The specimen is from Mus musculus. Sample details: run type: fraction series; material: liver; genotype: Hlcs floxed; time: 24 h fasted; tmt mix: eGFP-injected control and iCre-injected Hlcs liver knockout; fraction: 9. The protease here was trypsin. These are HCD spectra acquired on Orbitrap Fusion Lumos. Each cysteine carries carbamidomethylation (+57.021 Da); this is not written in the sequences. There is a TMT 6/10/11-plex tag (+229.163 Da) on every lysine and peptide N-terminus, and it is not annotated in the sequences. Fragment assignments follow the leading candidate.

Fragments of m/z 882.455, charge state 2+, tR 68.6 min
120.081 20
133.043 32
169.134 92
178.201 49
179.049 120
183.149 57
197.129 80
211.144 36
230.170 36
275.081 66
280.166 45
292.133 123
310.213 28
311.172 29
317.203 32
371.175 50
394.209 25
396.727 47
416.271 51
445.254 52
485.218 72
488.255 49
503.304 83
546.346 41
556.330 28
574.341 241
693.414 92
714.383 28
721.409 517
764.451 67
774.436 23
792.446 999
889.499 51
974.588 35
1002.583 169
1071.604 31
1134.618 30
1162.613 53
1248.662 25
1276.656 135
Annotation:
- 792.45: b(6)
- 721.41: b(5)
- 574.34: b(4)
- 1002.58: b(8)
- 1276.66: b(10)
- 292.13: y(2)
- 179.05: y(1)
- 169.13: internal PV-CO
- 693.41: a(5)
- 503.30: b(3)
- 197.13: internal PV
- 485.22: internal PICN
- 764.45: a(6)
- 275.08: internal CN
- 183.15: internal PI-CO
- 1162.61: b(9)
- 416.27: b(2)
- 889.50: b(7)
- 371.18: internal PIC
- 488.26: y(4)
- 546.35: a(4)
- 230.17: intact tag
- 211.14: internal PI
- 974.59: a(8)
- 133.04: immonium C(cam)
- 317.20: b(1)
- 1134.62: a(9)
- 311.17: internal NPV
- 556.33: b(4)-H2O
- 310.21: internal PVL
- 1248.66: a(10)
- 774.44: b(6)-H2O
- 120.08: immonium F
Peptide: SVSAFAPICNPVLC (0.99)
Mods: only the fixed ones
Chemical formula: C75[13C]4H127N18[15N]O22S2
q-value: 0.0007
From protein: S-formylglutathione hydrolase (Esd, Q9R0P3)
Protein positions: 168-181
Observed mass: 1762.895 Da
Specificity: one end was not made by the enzyme